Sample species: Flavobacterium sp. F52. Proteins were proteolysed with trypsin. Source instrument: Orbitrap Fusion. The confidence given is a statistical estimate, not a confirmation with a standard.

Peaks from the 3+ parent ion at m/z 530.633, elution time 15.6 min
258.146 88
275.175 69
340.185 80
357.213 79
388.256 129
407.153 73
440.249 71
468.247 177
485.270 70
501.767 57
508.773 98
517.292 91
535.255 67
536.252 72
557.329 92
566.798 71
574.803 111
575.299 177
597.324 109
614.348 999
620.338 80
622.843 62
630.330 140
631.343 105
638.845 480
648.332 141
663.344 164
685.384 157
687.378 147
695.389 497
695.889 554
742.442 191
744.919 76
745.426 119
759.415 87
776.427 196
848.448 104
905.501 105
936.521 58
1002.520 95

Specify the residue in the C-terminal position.
Lysine, K.

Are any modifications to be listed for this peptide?
No modifications to list.

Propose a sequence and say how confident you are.
TVKIGDKEYPIAQK
Match confidence: 95%

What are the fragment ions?
258.146 = y2-NH3, 275.175 = y2, 508.773 = b9-H2O(2+), 574.803 = y10(2+), 597.324 = b6-NH3, 614.348 = b6, 622.843 = b11(2+), 631.343 = y11(2+), 695.389 = y12(2+), 695.889 = y12(2+)+i, 742.442 = b7, 744.919 = y13(2+), 745.426 = y13(2+)+i, 848.448 = y7

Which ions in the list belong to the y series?
y2, y7, y10, y11, y12 and y13.

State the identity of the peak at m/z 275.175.
Ion: y2. m/z: 275.175. Corresponds to the last 2 residues (QK), charge 1+.

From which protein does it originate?
MFS transporter, NNP family, nitrate/nitrite transporter (SAMN02927916_2631, A0ABY0LT16, Flavobacterium anhuiense), residues 328 to 341 (not unique: other genes encoding it, 1).

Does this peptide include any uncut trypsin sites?
The enzyme failed to cut after K3 and K7, giving a count of 2.